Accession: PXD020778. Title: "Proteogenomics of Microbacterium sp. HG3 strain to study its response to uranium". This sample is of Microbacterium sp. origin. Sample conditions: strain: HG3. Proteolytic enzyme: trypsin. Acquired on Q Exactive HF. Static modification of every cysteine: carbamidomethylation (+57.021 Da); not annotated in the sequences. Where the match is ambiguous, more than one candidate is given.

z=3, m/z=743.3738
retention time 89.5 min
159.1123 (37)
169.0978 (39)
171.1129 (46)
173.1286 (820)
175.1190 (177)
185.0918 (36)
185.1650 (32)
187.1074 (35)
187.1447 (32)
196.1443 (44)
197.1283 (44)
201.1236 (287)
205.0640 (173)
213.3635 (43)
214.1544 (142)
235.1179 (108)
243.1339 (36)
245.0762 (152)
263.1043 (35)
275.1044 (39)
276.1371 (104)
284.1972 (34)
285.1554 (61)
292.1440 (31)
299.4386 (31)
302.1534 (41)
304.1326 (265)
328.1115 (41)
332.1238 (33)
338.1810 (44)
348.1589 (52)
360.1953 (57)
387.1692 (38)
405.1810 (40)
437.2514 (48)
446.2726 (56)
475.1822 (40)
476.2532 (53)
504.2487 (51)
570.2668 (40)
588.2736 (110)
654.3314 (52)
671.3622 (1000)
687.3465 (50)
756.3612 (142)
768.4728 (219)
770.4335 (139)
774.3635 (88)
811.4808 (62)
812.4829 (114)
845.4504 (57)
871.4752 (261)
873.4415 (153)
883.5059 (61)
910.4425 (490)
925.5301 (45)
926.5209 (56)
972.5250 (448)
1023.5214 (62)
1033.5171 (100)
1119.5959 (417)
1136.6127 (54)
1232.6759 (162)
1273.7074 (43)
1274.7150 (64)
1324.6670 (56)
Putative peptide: TVM[+15.9949]GVFDETLFTTVPHVYR (confident)
PTMs: oxidation on M3; Theoretical neutral mass: 2227.0983 Da; Error: +0.6 ppm; Explained intensity: 61%; Bond coverage: 13 of 18; Precursor neutral mass: 2227.100 Da
Matched peaks:
671.3622  y5
173.1286  a2
972.5250  y8
1119.5959  y9
201.1236  b2
304.1326  int(VM[+15.9949]G)
871.4752  y7
175.1190  y1
205.0640  int(M[+15.9949]G)
1232.6759  y10
245.0762  int(DE)
770.4335  y6
235.1179  int(PH)
476.2532  a5
348.1589  b3
654.3314  y5-NH3
504.2487  b5
437.2514  y3
338.1810  y2
197.1283  int(VP)
405.1810  b4
387.1692  b4-H2O
263.1043  int(FD)